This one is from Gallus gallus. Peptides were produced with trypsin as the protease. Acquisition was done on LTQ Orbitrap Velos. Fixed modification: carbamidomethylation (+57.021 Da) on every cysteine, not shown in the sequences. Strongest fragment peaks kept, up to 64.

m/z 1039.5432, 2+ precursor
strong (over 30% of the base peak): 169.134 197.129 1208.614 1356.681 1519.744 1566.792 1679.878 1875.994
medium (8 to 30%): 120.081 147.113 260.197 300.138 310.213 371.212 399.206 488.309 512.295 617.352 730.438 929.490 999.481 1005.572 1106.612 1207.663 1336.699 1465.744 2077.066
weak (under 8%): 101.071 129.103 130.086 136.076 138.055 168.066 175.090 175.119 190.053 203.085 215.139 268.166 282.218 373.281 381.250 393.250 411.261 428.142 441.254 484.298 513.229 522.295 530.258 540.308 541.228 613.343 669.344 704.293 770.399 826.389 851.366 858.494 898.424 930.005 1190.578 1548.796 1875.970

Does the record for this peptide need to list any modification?
Nope.

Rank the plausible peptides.
MAPVITEETTFQLEDIIK (prob. 99%)

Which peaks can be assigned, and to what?
101.07 = immonium Q; 120.08 = immonium F; 129.10 = y1-H2O; 130.09 = y1-NH3; 147.11 = y1; 169.13 = int PV-CO; 175.09 = a2; 197.13 = int PV; 203.09 = b2; 215.14 = int IT; 260.20 = y2; 268.17 = int APV; 300.14 = b3; 310.21 = int PVI; 371.21 = a4; 373.28 = y3; 381.25 = int APVI; 399.21 = b4; 411.26 = int PVIT; 484.30 = a5; 488.31 = y4; 512.30 = b5; 613.34 = b6; 617.35 = y5; 669.34 = int PVITEE; 730.44 = y6; 858.49 = y7; 929.49 = y16-H2O++; 1005.57 = y8; 1106.61 = y9; 1207.66 = y10; 1336.70 = y11; 1465.74 = y12; 1566.79 = y13; 1679.88 = y14; 1875.99 = y16

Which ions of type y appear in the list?
y1, y2, y3, y4, y5, y6, y7, y8, y9, y10, y11, y12, y13, y14 and y16.

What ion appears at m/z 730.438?
The peak at m/z 730.438 is the ion y6, which here means the last 6 residues (LEDIIK), charge 1+.

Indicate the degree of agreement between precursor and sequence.
Taking 1039.5399 as the calculated m/z, the error equals +3.1 ppm.

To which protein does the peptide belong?
U3 small nucleolar ribonucleoprotein protein MPP10 (MPHOSPH10, A0A8V0ZUM7), residues 377 to 394.